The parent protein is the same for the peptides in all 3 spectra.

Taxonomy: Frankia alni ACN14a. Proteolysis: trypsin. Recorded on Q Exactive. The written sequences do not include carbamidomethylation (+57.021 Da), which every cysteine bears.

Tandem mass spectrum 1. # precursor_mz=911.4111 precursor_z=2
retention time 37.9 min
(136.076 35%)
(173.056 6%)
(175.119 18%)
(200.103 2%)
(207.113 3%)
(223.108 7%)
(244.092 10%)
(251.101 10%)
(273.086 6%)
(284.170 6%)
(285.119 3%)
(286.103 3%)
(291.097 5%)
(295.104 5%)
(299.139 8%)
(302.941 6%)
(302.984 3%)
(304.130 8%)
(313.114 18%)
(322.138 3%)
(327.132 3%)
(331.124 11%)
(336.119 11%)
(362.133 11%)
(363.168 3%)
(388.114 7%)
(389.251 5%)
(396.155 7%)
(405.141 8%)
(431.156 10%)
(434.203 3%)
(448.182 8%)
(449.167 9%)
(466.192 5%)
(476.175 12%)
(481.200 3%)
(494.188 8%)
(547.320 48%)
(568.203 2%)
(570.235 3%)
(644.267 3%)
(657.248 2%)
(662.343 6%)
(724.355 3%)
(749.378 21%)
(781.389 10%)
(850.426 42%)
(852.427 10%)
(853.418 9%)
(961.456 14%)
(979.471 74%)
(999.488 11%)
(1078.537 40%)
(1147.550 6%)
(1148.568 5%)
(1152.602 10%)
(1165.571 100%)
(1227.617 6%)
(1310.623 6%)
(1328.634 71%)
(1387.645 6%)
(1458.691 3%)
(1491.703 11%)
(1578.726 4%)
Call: GDASYYSVETSDGTTLR 0.99
Fragment annotation: y11+ at 1165.571, y9+ at 979.471, y12+ at 1328.634, y5+ at 547.320, y8+ at 850.426, y10+ at 1078.537, imm. Y at 136.076, y7+ at 749.378, b4-H2O+ at 313.114, y1+ at 175.119, y9-H2O+ at 961.456, b5-H2O+ at 476.175, y13+ at 1491.703, b4+ at 331.124, b3+ at 244.092, int SY at 251.101, int YY-CO at 299.139, b5+ at 494.188, int ASY-H2O at 304.130, int SY-CO at 223.108, y11-H2O+ at 1147.550, y6+ at 662.343, b2+ at 173.056, y12-H2O+ at 1310.623, y3+ at 389.251, a5+ at 466.192, y14+ at 1578.726, int YY at 327.132, int ASY at 322.138, b6+ at 657.248

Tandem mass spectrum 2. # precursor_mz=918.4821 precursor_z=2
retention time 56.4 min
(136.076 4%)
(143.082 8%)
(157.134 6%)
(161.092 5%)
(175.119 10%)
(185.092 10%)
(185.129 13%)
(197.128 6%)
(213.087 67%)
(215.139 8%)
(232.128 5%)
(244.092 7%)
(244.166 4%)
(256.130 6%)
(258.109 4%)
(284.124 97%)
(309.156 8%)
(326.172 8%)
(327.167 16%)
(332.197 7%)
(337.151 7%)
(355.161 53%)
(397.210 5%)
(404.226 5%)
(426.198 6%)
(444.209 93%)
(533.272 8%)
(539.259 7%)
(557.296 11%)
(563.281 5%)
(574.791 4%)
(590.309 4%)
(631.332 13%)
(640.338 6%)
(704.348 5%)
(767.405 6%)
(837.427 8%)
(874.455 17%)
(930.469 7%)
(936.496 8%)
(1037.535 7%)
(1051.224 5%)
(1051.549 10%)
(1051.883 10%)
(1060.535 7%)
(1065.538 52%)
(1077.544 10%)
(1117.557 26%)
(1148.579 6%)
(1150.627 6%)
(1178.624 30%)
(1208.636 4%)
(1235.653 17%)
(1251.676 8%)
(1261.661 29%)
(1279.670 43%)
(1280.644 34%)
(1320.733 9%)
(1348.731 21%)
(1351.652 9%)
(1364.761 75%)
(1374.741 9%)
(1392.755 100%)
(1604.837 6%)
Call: IAFYADRVEITLPDAAA 0.99
Fragment annotation: b12+ at 1392.755, int PDA at 284.124, y5+ at 444.209, a12+ at 1364.761, int PD at 213.087, int PDAA at 355.161, b9+ at 1065.538, b11+ at 1279.670, b10+ at 1178.624, b11-H2O+ at 1261.661, b2+ at 185.129, b11-H2O++ at 631.332, y6+ at 557.296, int PD-CO at 185.092, b12-H2O+ at 1374.741, b8+ at 936.496, y2-H2O+ at 143.082, int LPD at 326.172, int IT at 215.139, b9++ at 533.272, a11+ at 1251.676, b7+ at 837.427, b3+ at 332.197, a10+ at 1150.627, b14+ at 1604.837, int IT-H2O at 197.128, b11++ at 640.338, a2+ at 157.134, y5-H2O+ at 426.198, int LPDA at 397.210, y3+ at 232.128, y2+ at 161.092, imm. Y at 136.076, int DAA at 258.109
Likely interfering peptide: ELDQAYGWGLNWTAGR/2 at m/z 918.94, with y1+ at 175.119, y4+ at 404.226, y5+ at 590.309, y6+ at 704.348, y8+ at 874.455, y9+ at 1060.535, y10+ at 1117.557, y12+ at 1351.652

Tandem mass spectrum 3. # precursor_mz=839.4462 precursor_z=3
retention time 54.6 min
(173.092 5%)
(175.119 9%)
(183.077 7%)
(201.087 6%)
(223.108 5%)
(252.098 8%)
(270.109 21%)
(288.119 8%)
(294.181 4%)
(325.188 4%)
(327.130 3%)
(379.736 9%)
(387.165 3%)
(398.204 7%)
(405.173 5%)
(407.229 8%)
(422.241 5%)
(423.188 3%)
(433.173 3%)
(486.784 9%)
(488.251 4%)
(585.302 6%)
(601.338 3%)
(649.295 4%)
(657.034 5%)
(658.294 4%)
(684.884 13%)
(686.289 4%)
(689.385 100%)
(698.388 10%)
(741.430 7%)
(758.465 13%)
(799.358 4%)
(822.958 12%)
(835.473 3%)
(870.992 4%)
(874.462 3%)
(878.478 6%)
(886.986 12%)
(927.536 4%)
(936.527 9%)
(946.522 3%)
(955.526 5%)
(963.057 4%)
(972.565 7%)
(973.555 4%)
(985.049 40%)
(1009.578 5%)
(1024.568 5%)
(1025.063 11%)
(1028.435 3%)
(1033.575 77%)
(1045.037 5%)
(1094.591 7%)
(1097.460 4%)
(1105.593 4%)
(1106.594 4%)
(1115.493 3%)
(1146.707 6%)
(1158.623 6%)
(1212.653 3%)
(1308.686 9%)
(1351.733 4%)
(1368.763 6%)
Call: EASYPPVQYIPIADVDQSVLRR 0.99
Fragment annotation: y18++ at 1033.575, y17++ at 985.049, b3-H2O+ at 270.109, y6+ at 758.465, y12++ at 684.884, y14++ at 822.958, y15++ at 886.986, y18-NH3++ at 1025.063, int PPVQYI at 698.388, y1+ at 175.119, y16++ at 936.527, y6++ at 379.736, y8++ at 486.784, b3+ at 288.119, y13++ at 741.430, b2-H2O+ at 183.077, y8+ at 972.565, y15-NH3++ at 878.478, y12+ at 1368.763, y10+ at 1158.623, b2+ at 201.087, int PPVQY at 585.302, a2+ at 173.092, int PPVQ at 422.241, y8-NH3+ at 955.526, y18-H2O++ at 1024.568, int PVQY at 488.251, int PPV at 294.181, y12-NH3+ at 1351.733, int PVQ at 325.188, y19-NH3++ at 1106.594, b4-H2O+ at 433.173, int PVQYI at 601.338

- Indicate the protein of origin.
  DUF427 domain-containing protein (FRAAL0533, Q0RT93).

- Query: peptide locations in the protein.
  EASYPPVQYIPIADVDQSVLRR (21-42), GDASYYSVETSDGTTLR (53-69), IAFYADRVEITLPDAAA (89-105).

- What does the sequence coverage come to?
  Coverage = 56/105 residues = 53%.